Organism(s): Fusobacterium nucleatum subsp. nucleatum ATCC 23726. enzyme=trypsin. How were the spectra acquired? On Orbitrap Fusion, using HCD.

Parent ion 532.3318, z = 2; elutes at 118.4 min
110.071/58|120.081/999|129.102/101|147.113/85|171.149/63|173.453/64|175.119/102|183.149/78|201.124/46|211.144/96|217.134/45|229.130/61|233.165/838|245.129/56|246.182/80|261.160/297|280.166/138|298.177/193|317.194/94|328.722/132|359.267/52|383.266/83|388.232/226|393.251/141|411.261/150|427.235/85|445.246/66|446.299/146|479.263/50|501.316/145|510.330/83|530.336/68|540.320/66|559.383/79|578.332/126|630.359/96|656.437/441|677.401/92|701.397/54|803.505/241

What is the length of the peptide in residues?
The peptide has 9 residues.

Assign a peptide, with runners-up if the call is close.
FLFPLSIVK
Estimated confidence: 99%

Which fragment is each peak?
120.081 (immonium F); 233.165 (a2); 656.437 (y6); 261.160 (b2); 803.505 (y7); 298.177 (internal PLS); 411.261 (internal PLSI); 446.299 (y4); 393.251 (y7-18^2+); 280.166 (internal PLS-18); 328.722 (y6^2+); 129.102 (y1-18); 211.144 (internal PL); 147.113 (y1); 510.330 (internal PLSIV); 246.182 (y2); 559.383 (y5); 183.149 (internal PL-28); 445.246 (internal FPLS); 245.129 (internal FP); 359.267 (y3); 201.124 (internal LS); 217.134 (internal FP-28)

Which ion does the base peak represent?
m/z 120.081 = immonium F; the immonium ion of phenylalanine.